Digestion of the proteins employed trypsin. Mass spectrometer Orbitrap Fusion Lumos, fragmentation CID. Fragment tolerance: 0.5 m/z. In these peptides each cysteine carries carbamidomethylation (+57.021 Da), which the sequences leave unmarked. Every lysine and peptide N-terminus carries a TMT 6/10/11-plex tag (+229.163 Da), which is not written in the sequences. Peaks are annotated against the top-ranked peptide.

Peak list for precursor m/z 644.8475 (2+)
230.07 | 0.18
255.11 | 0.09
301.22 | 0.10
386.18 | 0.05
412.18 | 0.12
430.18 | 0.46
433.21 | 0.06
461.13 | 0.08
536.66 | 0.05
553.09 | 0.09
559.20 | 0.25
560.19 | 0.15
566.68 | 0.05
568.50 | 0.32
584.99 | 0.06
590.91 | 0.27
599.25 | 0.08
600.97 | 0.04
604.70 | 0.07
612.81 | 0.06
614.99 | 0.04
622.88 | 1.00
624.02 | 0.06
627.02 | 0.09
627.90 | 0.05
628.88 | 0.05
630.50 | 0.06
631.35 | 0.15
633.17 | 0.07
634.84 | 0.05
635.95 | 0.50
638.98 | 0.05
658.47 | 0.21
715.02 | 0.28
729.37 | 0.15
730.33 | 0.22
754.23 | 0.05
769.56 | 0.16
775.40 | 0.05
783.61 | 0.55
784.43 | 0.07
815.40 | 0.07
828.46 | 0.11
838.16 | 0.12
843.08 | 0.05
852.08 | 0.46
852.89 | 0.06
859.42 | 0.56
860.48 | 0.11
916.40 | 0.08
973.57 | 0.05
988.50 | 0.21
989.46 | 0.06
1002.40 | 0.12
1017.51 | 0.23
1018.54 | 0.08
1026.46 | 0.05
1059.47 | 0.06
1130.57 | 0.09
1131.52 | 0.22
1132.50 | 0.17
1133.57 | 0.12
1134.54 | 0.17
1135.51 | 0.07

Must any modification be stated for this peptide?
No reportable modification.

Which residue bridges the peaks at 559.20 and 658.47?
The gap is 99.27, which matches valine (V), residue mass 99.07.

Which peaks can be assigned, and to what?
* 430.18 = y4
* 559.20 = y5
* 658.47 = y6
* 729.37 = y7
* 828.46 = y8
* 988.50 = y9
* 301.22 = b1
* 461.13 = b2
* 631.35 = b4
* 730.33 = b5
* 859.42 = b6
* 916.40 = b7
* 1017.51 = b8
* 255.11 = y2-NH3
* 412.18 = y4-H2O
* 433.21 = a2
* 635.95 = prec-H2O(2+)
* 860.48 = b6 M+1
* 1018.54 = b8 M+1

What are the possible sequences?
ACVAVEGTPR [high]

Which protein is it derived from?
Melatonin-related receptor (Gpr50, O88495), residues 362 to 371.

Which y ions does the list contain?
y4, y5, y6, y7, y8 and y9.

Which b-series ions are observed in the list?
b1, b2, b4, b5, b6, b7 and b8.